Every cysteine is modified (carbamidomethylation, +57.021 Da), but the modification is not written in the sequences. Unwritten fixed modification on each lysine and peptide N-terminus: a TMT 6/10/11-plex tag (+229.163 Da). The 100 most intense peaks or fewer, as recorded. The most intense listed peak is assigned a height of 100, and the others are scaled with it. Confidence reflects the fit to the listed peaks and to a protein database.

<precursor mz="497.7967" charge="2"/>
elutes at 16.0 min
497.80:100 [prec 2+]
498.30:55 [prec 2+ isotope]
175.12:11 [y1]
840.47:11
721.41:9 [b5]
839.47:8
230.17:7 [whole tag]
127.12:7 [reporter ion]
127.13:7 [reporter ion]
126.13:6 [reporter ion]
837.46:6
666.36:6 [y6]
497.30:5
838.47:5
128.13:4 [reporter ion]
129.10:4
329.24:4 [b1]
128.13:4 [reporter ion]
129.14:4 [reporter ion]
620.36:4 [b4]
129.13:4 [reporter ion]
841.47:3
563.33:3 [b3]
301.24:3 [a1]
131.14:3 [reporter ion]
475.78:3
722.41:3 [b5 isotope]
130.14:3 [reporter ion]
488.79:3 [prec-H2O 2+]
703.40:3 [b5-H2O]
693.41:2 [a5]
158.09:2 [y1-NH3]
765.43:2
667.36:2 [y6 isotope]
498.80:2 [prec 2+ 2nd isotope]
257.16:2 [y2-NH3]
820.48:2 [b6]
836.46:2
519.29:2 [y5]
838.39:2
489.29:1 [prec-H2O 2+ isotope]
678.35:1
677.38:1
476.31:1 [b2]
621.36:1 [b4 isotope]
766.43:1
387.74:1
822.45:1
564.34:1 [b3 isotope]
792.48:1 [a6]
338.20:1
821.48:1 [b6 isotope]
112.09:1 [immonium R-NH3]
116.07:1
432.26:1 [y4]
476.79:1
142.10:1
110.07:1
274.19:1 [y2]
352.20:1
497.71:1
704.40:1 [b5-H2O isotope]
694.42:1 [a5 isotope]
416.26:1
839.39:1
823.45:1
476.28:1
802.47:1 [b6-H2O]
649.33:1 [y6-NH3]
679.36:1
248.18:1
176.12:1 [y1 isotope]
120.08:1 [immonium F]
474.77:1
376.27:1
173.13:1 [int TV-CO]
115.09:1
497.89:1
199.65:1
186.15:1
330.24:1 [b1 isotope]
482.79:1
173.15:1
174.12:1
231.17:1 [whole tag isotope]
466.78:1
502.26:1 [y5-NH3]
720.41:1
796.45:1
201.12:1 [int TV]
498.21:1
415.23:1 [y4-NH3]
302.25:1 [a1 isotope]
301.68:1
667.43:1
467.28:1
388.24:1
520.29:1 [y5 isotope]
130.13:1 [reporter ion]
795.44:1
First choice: VFSGTVR
Match confidence: 99%
Mods: only the fixed ones | Taxon: Chaetomium thermophilum | Order not fixed by the main ion series: none

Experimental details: The material is from Thermochaetoides thermophila. Conditions of this sample: strain: CGMCC 3.17990; material: mycelium; medium: CCM medium; time: 3 days growth; temperature: 30, 50 and 55 °C mixed in one TMT set; fraction: 11. The peptides come from proteins digested with trypsin. Fragmentation by HCD; spectra measured on Q Exactive Plus.